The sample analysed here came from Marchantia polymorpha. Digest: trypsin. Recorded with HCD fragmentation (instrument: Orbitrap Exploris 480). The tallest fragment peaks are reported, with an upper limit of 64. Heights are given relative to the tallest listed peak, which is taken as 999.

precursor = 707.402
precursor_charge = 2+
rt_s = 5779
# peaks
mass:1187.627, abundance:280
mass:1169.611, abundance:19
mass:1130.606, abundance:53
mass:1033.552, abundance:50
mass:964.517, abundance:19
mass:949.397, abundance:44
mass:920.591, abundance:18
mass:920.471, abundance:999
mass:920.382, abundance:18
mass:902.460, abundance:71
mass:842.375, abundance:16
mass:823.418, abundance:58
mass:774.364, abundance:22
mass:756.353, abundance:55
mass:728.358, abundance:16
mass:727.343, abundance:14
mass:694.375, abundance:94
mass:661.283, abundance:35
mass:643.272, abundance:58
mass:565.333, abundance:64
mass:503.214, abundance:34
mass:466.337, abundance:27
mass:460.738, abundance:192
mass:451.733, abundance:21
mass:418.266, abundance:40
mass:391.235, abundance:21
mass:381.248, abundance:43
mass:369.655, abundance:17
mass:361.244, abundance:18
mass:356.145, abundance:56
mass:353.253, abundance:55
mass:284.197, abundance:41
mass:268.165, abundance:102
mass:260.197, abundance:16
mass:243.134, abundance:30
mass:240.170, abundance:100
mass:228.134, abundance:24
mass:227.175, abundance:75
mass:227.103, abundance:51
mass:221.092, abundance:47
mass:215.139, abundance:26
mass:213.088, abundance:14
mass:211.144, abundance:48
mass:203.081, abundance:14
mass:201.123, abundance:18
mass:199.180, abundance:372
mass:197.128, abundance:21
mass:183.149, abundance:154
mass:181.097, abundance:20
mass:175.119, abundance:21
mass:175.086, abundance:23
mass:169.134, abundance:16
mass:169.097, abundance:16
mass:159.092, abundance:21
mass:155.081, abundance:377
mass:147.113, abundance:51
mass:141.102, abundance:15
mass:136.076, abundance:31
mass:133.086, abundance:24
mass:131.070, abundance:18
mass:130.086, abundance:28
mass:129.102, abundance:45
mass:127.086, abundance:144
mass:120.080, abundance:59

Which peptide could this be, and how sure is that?
LIGPIPEEFGTIK [99%]

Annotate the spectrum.
147.113  y1
260.197  y2
361.244  y3
418.266  y4
565.333  y5
694.375  y6
823.418  y7
920.471  y8
460.738  y8²⁺
1033.552  y9
1130.606  y10
1187.627  y11
227.175  b2
284.197  b3
381.248  b4
129.102  y1-H2O
130.086  y1-NH3
902.460  y8-H2O
451.733  y8-H2O²⁺
1169.611  y11-H2O
199.180  a2
353.253  a4
127.086  internal-GP-CO
155.081  internal-GP
183.149  internal-PI-CO
197.128  internal-TI-H2O
211.144  internal-PI
215.139  internal-TI
227.103  internal-PE
268.165  internal-IGP
356.145  internal-PEE
503.214  internal-PEEF
661.283  internal-PEEFGT
120.080  immonium F

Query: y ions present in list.
y1, y2, y3, y4, y5, y6, y7, y8, y9, y10 and y11.

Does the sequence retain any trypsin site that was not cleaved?
No missed sites.